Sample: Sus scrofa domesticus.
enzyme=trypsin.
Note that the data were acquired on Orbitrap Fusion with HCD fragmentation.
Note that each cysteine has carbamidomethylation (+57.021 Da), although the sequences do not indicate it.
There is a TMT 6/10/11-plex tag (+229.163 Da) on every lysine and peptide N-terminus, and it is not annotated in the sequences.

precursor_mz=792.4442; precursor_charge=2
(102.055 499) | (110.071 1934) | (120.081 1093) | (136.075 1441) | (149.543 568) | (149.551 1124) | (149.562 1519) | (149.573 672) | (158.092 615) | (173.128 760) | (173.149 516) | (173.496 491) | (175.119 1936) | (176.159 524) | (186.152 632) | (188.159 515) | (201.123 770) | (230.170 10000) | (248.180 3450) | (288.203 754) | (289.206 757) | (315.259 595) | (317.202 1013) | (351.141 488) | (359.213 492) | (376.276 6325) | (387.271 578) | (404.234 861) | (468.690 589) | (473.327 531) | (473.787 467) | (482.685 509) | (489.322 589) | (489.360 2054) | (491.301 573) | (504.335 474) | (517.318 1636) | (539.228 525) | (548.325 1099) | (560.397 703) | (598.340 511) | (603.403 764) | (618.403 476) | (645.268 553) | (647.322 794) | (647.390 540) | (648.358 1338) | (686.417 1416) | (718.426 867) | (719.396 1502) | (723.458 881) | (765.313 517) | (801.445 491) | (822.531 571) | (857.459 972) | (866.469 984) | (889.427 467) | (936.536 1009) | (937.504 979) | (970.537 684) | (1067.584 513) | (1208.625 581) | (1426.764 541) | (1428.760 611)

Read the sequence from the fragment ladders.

The precursor ion at m/z 792.4442 carries charge 2+, so its neutral mass is 1582.874 Da.

Series: y; read from: C-terminus; start: water plus a proton (19.018):
y1 376.276: +357.258 = K(+229.16)
y2 491.301: +115.025 = a mass that would fit D
y3 548.325: +57.024 = G
y4 647.390: +99.065 = V
y5 718.426: +71.036 = A
y7 936.536: +218.110 = tentatively A + F, order unknown
y8 1067.584: +131.048 = M
Step from the final y ion to the whole peptide (MH+): 516.30 = tentatively M + R, or T + W, after taking off the terminal +229.16, order unknown

Here is the b series, read from the N-terminus and starting from a proton (1.007):
b1 317.202: +316.195 = S with the terminal +229.16
b2 404.234: +87.032 = S
b3 517.318: +113.084 = L/I
b4 648.358: +131.040 = M
b5 719.396: +71.038 = A
b6 866.469: +147.073 = F
b7 937.504: +71.035 = A
b(n) 1208.625: +271.121 = tentatively D + R, order unknown
MH+ minus water minus the last b ion: 357.25 = K(+229.16)

The steps fix SSLMAFAVG<115.025>K, where a mass stands for residues that they leave open. Each L may be isoleucine.

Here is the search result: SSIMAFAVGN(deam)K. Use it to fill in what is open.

115.025 Da is N(deam), whose residues add up to 115.027.
Whole peptide: calculated 1582.879 Da, measured 1582.874.

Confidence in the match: very strong
What each peak is:
mz,ion
120.081,immonium F
230.170,tag ion
289.206,a1
317.202,b1
376.276,y1
404.234,b2
489.322,a3
491.301,y2
517.318,b3
548.325,y3
647.390,y4
648.358,b4
718.426,y5
719.396,b5
866.469,b6
936.536,y7
937.504,b7
1067.584,y8
1208.625,b10